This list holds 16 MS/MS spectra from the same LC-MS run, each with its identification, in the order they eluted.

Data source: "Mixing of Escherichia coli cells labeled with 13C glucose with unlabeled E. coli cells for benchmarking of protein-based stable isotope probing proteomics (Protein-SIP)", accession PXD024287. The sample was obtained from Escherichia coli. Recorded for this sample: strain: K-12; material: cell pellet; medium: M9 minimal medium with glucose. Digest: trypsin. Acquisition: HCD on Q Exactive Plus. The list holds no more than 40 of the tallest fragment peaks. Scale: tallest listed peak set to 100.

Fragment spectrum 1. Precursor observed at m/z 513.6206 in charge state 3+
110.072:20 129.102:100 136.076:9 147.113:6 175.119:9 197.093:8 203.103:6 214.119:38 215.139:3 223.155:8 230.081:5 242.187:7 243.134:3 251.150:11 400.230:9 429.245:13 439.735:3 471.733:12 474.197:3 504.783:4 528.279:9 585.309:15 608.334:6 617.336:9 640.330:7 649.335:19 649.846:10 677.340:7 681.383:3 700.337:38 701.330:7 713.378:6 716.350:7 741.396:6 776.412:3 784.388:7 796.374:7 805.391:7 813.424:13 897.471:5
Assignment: LKEIIHQQM[Oxidation]GGLR
Reliability: very high
Modifications: oxidation on M9
Theoretical neutral mass: 1537.8399 Da
Intensity explained: 26%
Neutral mass: 1537.840 Da
Peaks accounted for:
110.072 20 imm. H
129.102 100 ?
136.076 9 ?
147.113 6 ?
175.119 9 y1
197.093 8 ?
203.103 6 ?
214.119 38 ?
215.139 3 ?
223.155 8 ?
230.081 5 ?
242.187 7 b2
243.134 3 ?
251.150 11 ?
400.230 9 ?
429.245 13 ?
439.735 3 y8-CH4SO^2+
471.733 12 y8^2+
474.197 3 ?
504.783 4 ?
528.279 9 y9^2+
585.309 15 ?
608.334 6 ?
617.336 9 y11-CH4SO^2+
640.330 7 y11-H2O^2+
649.335 19 y11^2+
649.846 10 ?
677.340 7 y6
681.383 3 y12-CH4SO^2+
700.337 38 ?
701.330 7 ?
713.378 6 y12^2+
716.350 7 ?
741.396 6 y7-CH4SO
776.412 3 ?
784.388 7 ?
796.374 7 ?
805.391 7 y7
813.424 13 ?
897.471 5 ?

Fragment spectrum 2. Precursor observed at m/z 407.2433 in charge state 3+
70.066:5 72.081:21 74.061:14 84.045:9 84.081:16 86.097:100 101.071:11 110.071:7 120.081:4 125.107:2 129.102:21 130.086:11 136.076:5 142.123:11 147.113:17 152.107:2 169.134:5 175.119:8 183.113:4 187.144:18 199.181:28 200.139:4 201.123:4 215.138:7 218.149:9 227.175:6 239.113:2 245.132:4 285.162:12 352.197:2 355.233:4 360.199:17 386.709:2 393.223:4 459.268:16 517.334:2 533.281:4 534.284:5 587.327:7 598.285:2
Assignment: THLHTLSLVAK
Reliability: very high
Modifications: none
Theoretical neutral mass: 1218.7085 Da
Intensity explained: 61%
Neutral mass: 1218.708 Da
Peaks accounted for:
70.066 5 ?
72.081 21 imm. V
74.061 14 y1^2+
84.045 9 ?
84.081 16 imm. K-NH3
86.097 100 imm. L/I
101.071 11 ?
110.071 7 imm. H
120.081 4 ?
125.107 2 ?
129.102 21 y1-H2O
130.086 11 y1-NH3
136.076 5 ?
142.123 11 ?
147.113 17 y1
152.107 2 ?
169.134 5 ?
175.119 8 ?
183.113 4 ?
187.144 18 TL-CO internal
199.181 28 ?
200.139 4 y2-H2O
201.123 4 y2-NH3
215.138 7 TL internal
218.149 9 y2
227.175 6 ?
239.113 2 b2
245.132 4 b4^2+
285.162 12 ?
352.197 2 b3
355.233 4 ?
360.199 17 ?
386.709 2 b7-H2O^2+
393.223 4 ?
459.268 16 ?
517.334 2 y5
533.281 4 ?
534.284 5 ?
587.327 7 ?
598.285 2 ?
Looks chimeric with: LLQVGGAR (2+, m/z 407.25): y1 175.119, b2 227.175, b3 355.233, y4 360.199, y5 459.268, y6 587.327

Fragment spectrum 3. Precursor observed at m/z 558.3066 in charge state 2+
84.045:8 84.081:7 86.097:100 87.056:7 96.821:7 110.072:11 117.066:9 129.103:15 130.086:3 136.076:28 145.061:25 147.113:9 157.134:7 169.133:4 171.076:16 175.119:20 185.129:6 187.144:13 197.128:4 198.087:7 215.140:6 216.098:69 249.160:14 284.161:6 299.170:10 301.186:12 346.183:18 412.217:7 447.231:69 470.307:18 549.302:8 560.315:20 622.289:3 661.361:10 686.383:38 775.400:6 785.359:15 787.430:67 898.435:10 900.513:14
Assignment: SGALTESPVVR
Reliability: very high
Modifications: none
Theoretical neutral mass: 1114.5982 Da
Intensity explained: 60%
Neutral mass: 1114.599 Da
Peaks accounted for:
84.045 8 imm. E-H2O
84.081 7 ?
86.097 100 imm. L/I
87.056 7 ?
96.821 7 ?
110.072 11 ?
117.066 9 a2
129.103 15 ?
130.086 3 ?
136.076 28 ?
145.061 25 b2
147.113 9 ?
157.134 7 AL-CO internal
169.133 4 PV-CO internal
171.076 16 ?
175.119 20 y1
185.129 6 AL internal
187.144 13 LT-CO internal
197.128 4 PV internal
198.087 7 b3-H2O
215.140 6 LT internal
216.098 69 b3
249.160 14 ?
284.161 6 SPV internal
299.170 10 ?
301.186 12 ?
346.183 18 ?
412.217 7 b5-H2O
447.231 69 ?
470.307 18 y4
549.302 8 p-H2O^2+
560.315 20 ?
622.289 3 ?
661.361 10 ?
686.383 38 y6
775.400 6 ?
785.359 15 ?
787.430 67 y7
898.435 10 ?
900.513 14 y8
Looks chimeric with: YLAHNGEINTITGNR (3+, m/z 558.29): y3 346.183, y4 447.231, y5 560.315, y6 661.361, y7 775.400, b7 785.359, b8 898.435

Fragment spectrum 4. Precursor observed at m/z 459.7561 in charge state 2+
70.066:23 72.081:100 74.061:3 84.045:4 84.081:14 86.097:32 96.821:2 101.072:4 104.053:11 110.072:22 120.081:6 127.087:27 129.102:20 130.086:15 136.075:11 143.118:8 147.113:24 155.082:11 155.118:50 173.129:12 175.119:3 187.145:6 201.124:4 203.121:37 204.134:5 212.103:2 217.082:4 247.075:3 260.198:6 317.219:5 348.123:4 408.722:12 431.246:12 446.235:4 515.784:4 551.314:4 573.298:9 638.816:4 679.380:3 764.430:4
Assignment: GPGGGYLLGK
Reliability: very high
Modifications: none
Theoretical neutral mass: 917.4971 Da
Intensity explained: 38%
Neutral mass: 917.498 Da
Peaks accounted for:
70.066 23 imm. P
72.081 100 ?
74.061 3 ?
84.045 4 ?
84.081 14 imm. K-NH3
86.097 32 imm. L/I
96.821 2 ?
101.072 4 ?
104.053 11 ?
110.072 22 ?
120.081 6 ?
127.087 27 a2
129.102 20 y1-H2O
130.086 15 y1-NH3
136.075 11 imm. Y
143.118 8 ?
147.113 24 y1
155.082 11 b2
155.118 50 ?
173.129 12 ?
175.119 3 ?
187.145 6 ?
201.124 4 ?
203.121 37 ?
204.134 5 y2
212.103 2 b3
217.082 4 ?
247.075 3 ?
260.198 6 ?
317.219 5 y3
348.123 4 ?
408.722 12 ?
431.246 12 y9^2+
446.235 4 ?
515.784 4 ?
551.314 4 ?
573.298 9 ?
638.816 4 ?
679.380 3 ?
764.430 4 y8

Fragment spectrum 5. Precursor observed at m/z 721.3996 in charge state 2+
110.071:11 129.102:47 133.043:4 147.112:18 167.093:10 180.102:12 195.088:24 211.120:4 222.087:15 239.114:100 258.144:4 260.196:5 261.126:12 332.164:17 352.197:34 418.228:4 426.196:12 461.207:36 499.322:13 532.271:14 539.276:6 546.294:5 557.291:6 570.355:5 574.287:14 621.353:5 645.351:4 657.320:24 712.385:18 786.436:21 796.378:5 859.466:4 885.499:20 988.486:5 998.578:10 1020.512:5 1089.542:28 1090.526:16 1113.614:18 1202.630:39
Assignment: EAKDLVESAPAALK
Reliability: very high
Modifications: none
Theoretical neutral mass: 1440.7824 Da
Intensity explained: 31%
Neutral mass: 1440.785 Da
Peaks accounted for:
110.071 11 ?
129.102 47 y1-H2O
133.043 4 ?
147.112 18 y1
167.093 10 ?
180.102 12 ?
195.088 24 ?
211.120 4 ?
222.087 15 ?
239.114 100 ?
258.144 4 ?
260.196 5 y2
261.126 12 ?
332.164 17 ?
352.197 34 ?
418.228 4 ?
426.196 12 b4-H2O
461.207 36 ?
499.322 13 y5
532.271 14 ?
539.276 6 b5-H2O
546.294 5 ?
557.291 6 b5
570.355 5 y6
574.287 14 ?
621.353 5 y12^2+
645.351 4 ?
657.320 24 ?
712.385 18 p-H2O^2+
786.436 21 y8
796.378 5 ?
859.466 4 ?
885.499 20 y9
988.486 5 ?
998.578 10 y10
1020.512 5 ?
1089.542 28 ?
1090.526 16 ?
1113.614 18 y11
1202.630 39 ?
Looks chimeric with: THLTEDVINAAEK (2+, m/z 720.87): b2 239.114, b3 352.197, y4 418.228, y5 532.271, y6 645.351, b7 796.378, y9 988.486, y10 1089.542, y11 1202.630

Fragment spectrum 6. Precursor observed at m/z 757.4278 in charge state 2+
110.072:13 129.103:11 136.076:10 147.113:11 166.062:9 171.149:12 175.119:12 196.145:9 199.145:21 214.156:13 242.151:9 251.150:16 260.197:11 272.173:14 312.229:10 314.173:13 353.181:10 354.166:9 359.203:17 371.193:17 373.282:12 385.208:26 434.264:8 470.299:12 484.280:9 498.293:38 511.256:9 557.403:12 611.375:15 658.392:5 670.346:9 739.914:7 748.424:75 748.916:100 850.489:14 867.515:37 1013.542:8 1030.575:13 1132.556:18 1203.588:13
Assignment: QIEIYPIAGTRPR
Reliability: very high
Modifications: none
Theoretical neutral mass: 1512.8413 Da
Intensity explained: 51%
Neutral mass: 1512.841 Da
Peaks accounted for:
110.072 13 ?
129.103 11 ?
136.076 10 imm. Y
147.113 11 ?
166.062 9 ?
171.149 12 ?
175.119 12 y1
196.145 9 ?
199.145 21 ?
214.156 13 a2
242.151 9 b2
251.150 16 ?
260.197 11 ?
272.173 14 y2
312.229 10 ?
314.173 13 ?
353.181 10 b3-H2O
354.166 9 b3-NH3
359.203 17 ?
371.193 17 b3
373.282 12 ?
385.208 26 ?
434.264 8 y8^2+
470.299 12 ?
484.280 9 b4
498.293 38 ?
511.256 9 ?
557.403 12 ?
611.375 15 ?
658.392 5 ?
670.346 9 ?
739.914 7 ?
748.424 75 p-H2O^2+
748.916 100 p-NH3^2+
850.489 14 y8-NH3
867.515 37 y8
1013.542 8 ?
1030.575 13 y9
1132.556 18 ?
1203.588 13 ?

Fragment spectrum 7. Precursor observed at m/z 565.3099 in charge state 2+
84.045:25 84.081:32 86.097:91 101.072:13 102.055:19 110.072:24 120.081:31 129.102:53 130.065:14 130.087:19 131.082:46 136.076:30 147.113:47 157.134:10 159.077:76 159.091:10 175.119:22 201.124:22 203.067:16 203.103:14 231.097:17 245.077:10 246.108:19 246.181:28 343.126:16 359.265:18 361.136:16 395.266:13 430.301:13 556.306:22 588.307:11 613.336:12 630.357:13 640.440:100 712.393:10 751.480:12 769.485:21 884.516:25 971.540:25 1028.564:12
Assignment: TGSDEPLALVK
Reliability: very high
Modifications: none
Theoretical neutral mass: 1128.6027 Da
Intensity explained: 74%
Neutral mass: 1128.605 Da
Peaks accounted for:
84.045 25 imm. E-H2O
84.081 32 imm. K-NH3
86.097 91 imm. L/I
101.072 13 ?
102.055 19 imm. E
110.072 24 ?
120.081 31 ?
129.102 53 y1-H2O
130.065 14 ?
130.087 19 y1-NH3
131.082 46 a2
136.076 30 ?
147.113 47 y1
157.134 10 ?
159.077 76 b2
159.091 10 ?
175.119 22 ?
201.124 22 ?
203.067 16 SD internal
203.103 14 ?
231.097 17 ?
245.077 10 DE internal
246.108 19 b3
246.181 28 y2
343.126 16 b4-H2O
359.265 18 y3
361.136 16 b4
395.266 13 PLAL internal
430.301 13 y4
556.306 22 p-H2O^2+
588.307 11 ?
613.336 12 ?
630.357 13 ?
640.440 100 y6
712.393 10 ?
751.480 12 ?
769.485 21 y7
884.516 25 y8
971.540 25 y9
1028.564 12 y10

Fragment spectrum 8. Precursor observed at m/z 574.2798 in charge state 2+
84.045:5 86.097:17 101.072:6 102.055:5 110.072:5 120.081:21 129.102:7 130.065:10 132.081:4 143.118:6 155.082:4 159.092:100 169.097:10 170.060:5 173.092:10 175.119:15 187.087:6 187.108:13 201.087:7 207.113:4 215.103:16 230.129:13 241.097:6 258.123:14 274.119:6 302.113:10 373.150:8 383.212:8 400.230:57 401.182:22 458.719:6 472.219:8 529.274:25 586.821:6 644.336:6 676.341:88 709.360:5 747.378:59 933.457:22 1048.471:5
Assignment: VDWAFEPQR
Reliability: very high
Modifications: none
Theoretical neutral mass: 1146.5458 Da
Intensity explained: 80%
Neutral mass: 1146.545 Da
Peaks accounted for:
84.045 5 imm. E-H2O
86.097 17 ?
101.072 6 imm. Q
102.055 5 imm. E
110.072 5 ?
120.081 21 imm. F
129.102 7 ?
130.065 10 ?
132.081 4 ?
143.118 6 ?
155.082 4 ?
159.092 100 imm. W
169.097 10 ?
170.060 5 ?
173.092 10 ?
175.119 15 y1
187.087 6 ?
187.108 13 a2
201.087 7 ?
207.113 4 ?
215.103 16 b2
230.129 13 WA-CO internal
241.097 6 ?
258.123 14 WA internal
274.119 6 DW-CO internal
302.113 10 DW internal
373.150 8 DWA internal
383.212 8 ?
400.230 57 y3
401.182 22 b3
458.719 6 y7-NH3^2+
472.219 8 b4
529.274 25 y4
586.821 6 ?
644.336 6 ?
676.341 88 y5
709.360 5 ?
747.378 59 y6
933.457 22 y7
1048.471 5 ?

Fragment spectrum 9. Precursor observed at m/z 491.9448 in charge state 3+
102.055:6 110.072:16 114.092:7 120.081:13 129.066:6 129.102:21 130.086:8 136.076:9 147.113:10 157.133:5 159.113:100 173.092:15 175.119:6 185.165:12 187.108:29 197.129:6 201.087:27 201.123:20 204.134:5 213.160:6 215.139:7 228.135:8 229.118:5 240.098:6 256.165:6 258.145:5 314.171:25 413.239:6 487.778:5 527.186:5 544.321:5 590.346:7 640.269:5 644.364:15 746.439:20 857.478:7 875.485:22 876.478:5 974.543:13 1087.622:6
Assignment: SVAELVEGVSKLDK
Reliability: very high
Modifications: none
Theoretical neutral mass: 1472.8086 Da
Intensity explained: 77%
Neutral mass: 1472.813 Da
Peaks accounted for:
102.055 6 imm. E
110.072 16 ?
114.092 7 ?
120.081 13 ?
129.066 6 ?
129.102 21 y1-H2O
130.086 8 y1-NH3
136.076 9 ?
147.113 10 y1
157.133 5 ?
159.113 100 a2
173.092 15 AE-CO internal
175.119 6 ?
185.165 12 LV-CO internal
187.108 29 b2
197.129 6 ?
201.087 27 AE internal
201.123 20 VE-CO internal
204.134 5 ?
213.160 6 LV internal
215.139 7 ?
228.135 8 ?
229.118 5 VE internal
240.098 6 ?
256.165 6 ?
258.145 5 b3
314.171 25 AEL internal
413.239 6 VAEL internal
487.778 5 y9^2+
527.186 5 ?
544.321 5 y10^2+
590.346 7 y5
640.269 5 ?
644.364 15 y12^2+
746.439 20 y7
857.478 7 y8-H2O
875.485 22 y8
876.478 5 ?
974.543 13 y9
1087.622 6 y10

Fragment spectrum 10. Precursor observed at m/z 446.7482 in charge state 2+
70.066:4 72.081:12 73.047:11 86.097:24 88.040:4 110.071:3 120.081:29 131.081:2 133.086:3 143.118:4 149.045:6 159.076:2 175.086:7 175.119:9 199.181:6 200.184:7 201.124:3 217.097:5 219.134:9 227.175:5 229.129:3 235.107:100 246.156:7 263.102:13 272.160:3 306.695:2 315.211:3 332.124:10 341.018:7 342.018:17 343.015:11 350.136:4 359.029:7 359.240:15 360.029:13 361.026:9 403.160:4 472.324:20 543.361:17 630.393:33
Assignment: DFSALIAR
Reliability: very high
Modifications: none
Theoretical neutral mass: 891.4814 Da
Intensity explained: 69%
Neutral mass: 891.482 Da
Peaks accounted for:
70.066 4 ?
72.081 12 ?
73.047 11 ?
86.097 24 imm. L/I
88.040 4 a1
110.071 3 ?
120.081 29 imm. F
131.081 2 SA-CO internal
133.086 3 ?
143.118 4 ?
149.045 6 ?
159.076 2 SA internal
175.086 7 ?
175.119 9 y1
199.181 6 LI-CO internal
200.184 7 ?
201.124 3 ?
217.097 5 ?
219.134 9 ?
227.175 5 LI internal
229.129 3 y2-NH3
235.107 100 a2
246.156 7 y2
263.102 13 b2
272.160 3 SAL internal
306.695 2 y6-H2O^2+
315.211 3 ?
332.124 10 b3-H2O
341.018 7 ?
342.018 17 ?
343.015 11 ?
350.136 4 b3
359.029 7 ?
359.240 15 y3
360.029 13 ?
361.026 9 ?
403.160 4 b4-H2O
472.324 20 y4
543.361 17 y5
630.393 33 y6

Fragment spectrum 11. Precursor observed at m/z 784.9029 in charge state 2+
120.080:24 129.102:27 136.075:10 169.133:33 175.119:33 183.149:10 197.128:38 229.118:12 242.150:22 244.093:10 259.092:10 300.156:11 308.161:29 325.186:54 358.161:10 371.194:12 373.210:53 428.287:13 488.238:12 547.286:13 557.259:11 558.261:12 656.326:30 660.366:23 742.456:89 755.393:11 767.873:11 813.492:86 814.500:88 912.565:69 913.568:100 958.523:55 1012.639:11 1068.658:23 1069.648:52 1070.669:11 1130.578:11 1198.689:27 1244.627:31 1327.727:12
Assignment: NPINGDPIFLDPEK
Reliability: high
Modifications: none
Theoretical neutral mass: 1567.7882 Da
Intensity explained: 25%
Neutral mass: 1567.791 Da
Peaks accounted for:
120.080 24 imm. F
129.102 27 y1-H2O
136.075 10 ?
169.133 33 ?
175.119 33 ?
183.149 10 ?
197.128 38 ?
229.118 12 ?
242.150 22 ?
244.093 10 ?
259.092 10 ?
300.156 11 ?
308.161 29 b3-NH3
325.186 54 b3
358.161 10 ?
371.194 12 ?
373.210 53 y3
428.287 13 ?
488.238 12 y4
547.286 13 ?
557.259 11 ?
558.261 12 ?
656.326 30 ?
660.366 23 ?
742.456 89 ?
755.393 11 ?
767.873 11 ?
813.492 86 ?
814.500 88 ?
912.565 69 ?
913.568 100 ?
958.523 55 y8
1012.639 11 ?
1068.658 23 ?
1069.648 52 ?
1070.669 11 ?
1130.578 11 y10
1198.689 27 ?
1244.627 31 y11
1327.727 12 ?

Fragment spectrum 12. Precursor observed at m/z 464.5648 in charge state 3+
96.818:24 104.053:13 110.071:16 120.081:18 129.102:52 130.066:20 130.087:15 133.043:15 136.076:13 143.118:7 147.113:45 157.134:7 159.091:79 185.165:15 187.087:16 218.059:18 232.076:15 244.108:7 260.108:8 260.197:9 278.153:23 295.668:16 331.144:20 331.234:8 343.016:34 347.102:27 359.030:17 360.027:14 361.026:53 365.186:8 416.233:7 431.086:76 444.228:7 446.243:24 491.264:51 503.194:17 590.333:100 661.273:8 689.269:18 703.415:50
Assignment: C[Carbamidomethyl]GEVGWLVC[Carbamidomethyl]AIK
Reliability: very high
Modifications: carbamidomethylation on C1 and carbamidomethylation on C9
Theoretical neutral mass: 1390.6737 Da
Intensity explained: 59%
Neutral mass: 1390.673 Da
Peaks accounted for:
96.818 24 ?
104.053 13 ?
110.071 16 ?
120.081 18 ?
129.102 52 y1-H2O
130.066 20 ?
130.087 15 y1-NH3
133.043 15 a1
136.076 13 ?
143.118 7 ?
147.113 45 y1
157.134 7 ?
159.091 79 imm. W
185.165 15 ?
187.087 16 ?
218.059 18 b2
232.076 15 C[Carbamidomethyl]A internal
244.108 7 GW internal
260.108 8 VC[Carbamidomethyl] internal
260.197 9 y2
278.153 23 ?
295.668 16 y5^2+
331.144 20 VC[Carbamidomethyl]A internal
331.234 8 y3
343.016 34 ?
347.102 27 b3
359.030 17 ?
360.027 14 ?
361.026 53 ?
365.186 8 ?
416.233 7 ?
431.086 76 ?
444.228 7 LVC[Carbamidomethyl]A internal
446.243 24 ?
491.264 51 y4
503.194 17 b5
590.333 100 y5
661.273 8 a6
689.269 18 b6
703.415 50 y6

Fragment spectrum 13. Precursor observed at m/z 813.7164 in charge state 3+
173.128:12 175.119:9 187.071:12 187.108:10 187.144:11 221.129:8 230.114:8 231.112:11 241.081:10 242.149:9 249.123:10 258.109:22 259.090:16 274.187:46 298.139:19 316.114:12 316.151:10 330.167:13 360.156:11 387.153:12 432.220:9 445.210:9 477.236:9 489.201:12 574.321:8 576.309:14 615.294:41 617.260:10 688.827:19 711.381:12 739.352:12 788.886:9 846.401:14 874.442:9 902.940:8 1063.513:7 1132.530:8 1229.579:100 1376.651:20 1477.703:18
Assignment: AGEEFTIDVTFPEEYHAENLK
Reliability: very high
Modifications: none
Theoretical neutral mass: 2438.1278 Da
Intensity explained: 70%
Neutral mass: 2438.127 Da
Peaks accounted for:
173.128 12 ?
175.119 9 ?
187.071 12 GE internal
187.108 10 ?
187.144 11 ?
221.129 8 FT-CO internal
230.114 8 a3
231.112 11 FT-H2O internal
241.081 10 ?
242.149 9 ?
249.123 10 FT internal
258.109 22 b3
259.090 16 ?
274.187 46 ?
298.139 19 DVT-H2O internal
316.114 12 GEE internal
316.151 10 DVT internal
330.167 13 TID internal
360.156 11 ?
387.153 12 b4
432.220 9 ?
445.210 9 ?
477.236 9 FTID internal
489.201 12 ?
574.321 8 y5
576.309 14 ?
615.294 41 y10^2+
617.260 10 b6-H2O
688.827 19 y11^2+
711.381 12 y6
739.352 12 y12^2+
788.886 9 y13^2+
846.401 14 y14^2+
874.442 9 y7
902.940 8 y15^2+
1063.513 7 ?
1132.530 8 y9
1229.579 100 y10
1376.651 20 y11
1477.703 18 y12

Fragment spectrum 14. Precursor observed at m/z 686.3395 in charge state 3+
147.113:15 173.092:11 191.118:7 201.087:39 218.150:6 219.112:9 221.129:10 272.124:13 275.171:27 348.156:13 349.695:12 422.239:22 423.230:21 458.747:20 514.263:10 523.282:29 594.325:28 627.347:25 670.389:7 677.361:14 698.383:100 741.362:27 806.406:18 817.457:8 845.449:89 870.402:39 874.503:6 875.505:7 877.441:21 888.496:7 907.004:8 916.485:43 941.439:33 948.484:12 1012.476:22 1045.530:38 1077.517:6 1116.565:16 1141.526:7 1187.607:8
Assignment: RIDEIAFAEAAEM[Oxidation]ATFGAK
Reliability: very high
Modifications: oxidation on M13
Theoretical neutral mass: 2055.9935 Da
Intensity explained: 96%
Neutral mass: 2055.997 Da
Peaks accounted for:
147.113 15 y1
173.092 11 AT internal
191.118 7 AF-CO internal
201.087 39 AE internal
218.150 6 y2
219.112 9 AF internal
221.129 10 ?
272.124 13 AEA internal
275.171 27 y3
348.156 13 FAE internal
349.695 12 b6^2+
422.239 22 y4
423.230 21 b7^2+
458.747 20 b8^2+
514.263 10 b4
523.282 29 y5
594.325 28 y6
627.347 25 b5
670.389 7 a6
677.361 14 y7-CH4SO
698.383 100 b6
741.362 27 y7
806.406 18 y8-CH4SO
817.457 8 a7
845.449 89 b7
870.402 39 y8
874.503 6 ?
875.505 7 ?
877.441 21 y9-CH4SO
888.496 7 a8
907.004 8 ?
916.485 43 b8
941.439 33 y9
948.484 12 y10-CH4SO
1012.476 22 y10
1045.530 38 b9
1077.517 6 y11-CH4SO
1116.565 16 b10
1141.526 7 y11
1187.607 8 b11

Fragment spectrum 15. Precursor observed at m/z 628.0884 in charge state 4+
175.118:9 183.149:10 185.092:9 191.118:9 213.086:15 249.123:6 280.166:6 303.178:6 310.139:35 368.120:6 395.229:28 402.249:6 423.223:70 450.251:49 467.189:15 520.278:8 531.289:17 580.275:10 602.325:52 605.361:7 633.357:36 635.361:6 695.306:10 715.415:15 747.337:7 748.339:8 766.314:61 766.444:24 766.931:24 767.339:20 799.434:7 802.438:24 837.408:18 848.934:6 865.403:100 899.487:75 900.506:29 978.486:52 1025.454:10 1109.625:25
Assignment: DDHVLDAVLPPDIPIPSIAEVQR
Reliability: very high
Modifications: none
Theoretical neutral mass: 2508.3224 Da
Intensity explained: 75%
Neutral mass: 2508.324 Da
Peaks accounted for:
175.118 9 y1
183.149 10 ?
185.092 9 PS internal
191.118 9 ?
213.086 15 PD internal
249.123 6 ?
280.166 6 ?
303.178 6 y2
310.139 35 PPD internal
368.120 6 b3
395.229 28 PIPS internal
402.249 6 y3
423.223 70 LPPD internal
450.251 49 y8^2+
467.189 15 b4
520.278 8 PPDIP internal
531.289 17 y4
580.275 10 b5
602.325 52 y5
605.361 7 ?
633.357 36 PPDIPI internal
635.361 6 ?
695.306 10 b6
715.415 15 y6
747.337 7 ?
748.339 8 b7-H2O
766.314 61 ?
766.444 24 ?
766.931 24 ?
767.339 20 ?
799.434 7 ?
802.438 24 y7
837.408 18 a8
848.934 6 ?
865.403 100 b8
899.487 75 y8
900.506 29 ?
978.486 52 b9
1025.454 10 ?
1109.625 25 y10

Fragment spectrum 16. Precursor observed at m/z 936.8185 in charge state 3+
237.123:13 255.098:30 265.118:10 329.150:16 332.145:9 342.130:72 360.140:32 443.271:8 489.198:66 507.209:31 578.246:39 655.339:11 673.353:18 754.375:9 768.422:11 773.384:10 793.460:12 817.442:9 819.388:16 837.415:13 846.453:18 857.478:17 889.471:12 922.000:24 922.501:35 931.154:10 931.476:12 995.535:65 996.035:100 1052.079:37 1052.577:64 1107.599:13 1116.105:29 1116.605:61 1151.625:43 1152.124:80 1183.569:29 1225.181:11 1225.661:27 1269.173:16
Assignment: [Acetyl]-TESFAQLFEESLKEIETRPGSIVR
Reliability: high
Modifications: acetylation on the N-terminus
Theoretical neutral mass: 2807.4341 Da
Intensity explained: 76%
Neutral mass: 2807.434 Da
Peaks accounted for:
237.123 13 ?
255.098 30 b2-H2O
265.118 10 ?
329.150 16 ?
332.145 9 a3
342.130 72 b3-H2O
360.140 32 b3
443.271 8 y8^2+
489.198 66 b4-H2O
507.209 31 b4
578.246 39 b5
655.339 11 ?
673.353 18 ?
754.375 9 ?
768.422 11 ?
773.384 10 ?
793.460 12 ?
817.442 9 ?
819.388 16 b7
837.415 13 ?
846.453 18 ?
857.478 17 y15^2+
889.471 12 ?
922.000 24 y16^2+
922.501 35 y16^2+ isotope
931.154 10 ?
931.476 12 ?
995.535 65 y17^2+
996.035 100 y17^2+ isotope
1052.079 37 y18^2+
1052.577 64 y18^2+ isotope
1107.599 13 y19-NH3^2+
1116.105 29 y19^2+
1116.605 61 y19^2+ isotope
1151.625 43 y20^2+
1152.124 80 y20^2+ isotope
1183.569 29 ?
1225.181 11 ?
1225.661 27 ?
1269.173 16 ?